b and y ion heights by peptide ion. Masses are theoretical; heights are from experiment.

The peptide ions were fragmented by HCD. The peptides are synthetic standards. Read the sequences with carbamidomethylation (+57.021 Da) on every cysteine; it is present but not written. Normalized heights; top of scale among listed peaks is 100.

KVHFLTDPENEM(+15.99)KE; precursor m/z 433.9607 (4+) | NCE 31
148.060:5% "y1"
276.155:8% "y2"
313.195:7% "b5++"
333.642:2% "y5++"
363.719:8% "b6++"
365.230:10% "b3"
421.232:100% "b7++"
423.191:15% "y3"
446.689:1% "y7++"
469.758:21% "b8++"
512.298:6% "b4"
552.233:6% "y4"
591.301:2% "b10++"
625.382:6% "b5"
666.276:19% "y5"
726.430:5% "b6"
841.457:18% "b7"

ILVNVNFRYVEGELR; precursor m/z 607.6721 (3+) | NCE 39
175.119:29% "y1"
227.175:34% "b2"
288.203:51% "y2"
326.244:1% "b3"
474.267:19% "y4"
511.275:2% "y8++"
584.809:5% "y9++"
603.310:7% "y5"
641.831:12% "y10++"
691.365:12% "y11++"
702.378:7% "y6"
748.386:54% "y12++"
797.920:100% "y13++"
854.462:38% "y14++"
865.441:13% "y7"

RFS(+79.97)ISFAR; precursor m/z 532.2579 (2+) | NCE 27
175.119:79% "y1"
246.156:16% "y2"
304.177:47% "b2"
393.224:17% "y3"
480.257:49% "y4"
593.341:100% "y5"
671.291:8% "b5"
760.339:17% "y6"
818.360:11% "b6"
889.397:26% "b7"